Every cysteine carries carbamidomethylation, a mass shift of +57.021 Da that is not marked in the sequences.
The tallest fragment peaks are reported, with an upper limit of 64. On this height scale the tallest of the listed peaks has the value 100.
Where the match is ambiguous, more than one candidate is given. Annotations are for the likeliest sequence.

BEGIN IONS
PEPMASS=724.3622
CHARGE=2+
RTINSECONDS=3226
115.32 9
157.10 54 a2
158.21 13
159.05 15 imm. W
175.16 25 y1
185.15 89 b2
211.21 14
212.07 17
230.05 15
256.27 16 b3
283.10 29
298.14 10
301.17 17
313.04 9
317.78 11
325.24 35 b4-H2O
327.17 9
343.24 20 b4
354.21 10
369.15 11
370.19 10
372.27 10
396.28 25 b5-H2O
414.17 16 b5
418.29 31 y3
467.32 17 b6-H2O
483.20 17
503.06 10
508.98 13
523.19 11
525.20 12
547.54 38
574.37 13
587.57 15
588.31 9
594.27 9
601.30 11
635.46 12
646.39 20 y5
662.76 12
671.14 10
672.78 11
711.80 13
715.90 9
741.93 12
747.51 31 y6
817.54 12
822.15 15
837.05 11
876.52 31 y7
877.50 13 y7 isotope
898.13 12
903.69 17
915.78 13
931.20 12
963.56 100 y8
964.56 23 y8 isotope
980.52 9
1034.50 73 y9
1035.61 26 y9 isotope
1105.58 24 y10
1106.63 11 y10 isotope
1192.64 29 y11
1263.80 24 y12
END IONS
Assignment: ALASAASETVEGWR [confident]
Monoisotopic mass: 1446.7103 Da
Precursor error: -0.3 ppm
Cleavages seen: 10 of 13
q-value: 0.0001
Observed mass: 1446.710 Da
Order not shown by the fragments: A1-L2, V10-E11, G12-W13

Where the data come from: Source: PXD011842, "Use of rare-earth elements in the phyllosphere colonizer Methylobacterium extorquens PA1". Sample origin: Methylorubrum extorquens PA1. Sample conditions: strain: PA1; material: bacterial cells; setting: in planta (Arabidopsis thaliana phyllosphere). Enzyme: trypsin. Which instrument and fragmentation? Orbitrap Fusion and HCD. Expect fragment mass errors of up to 0.5 m/z.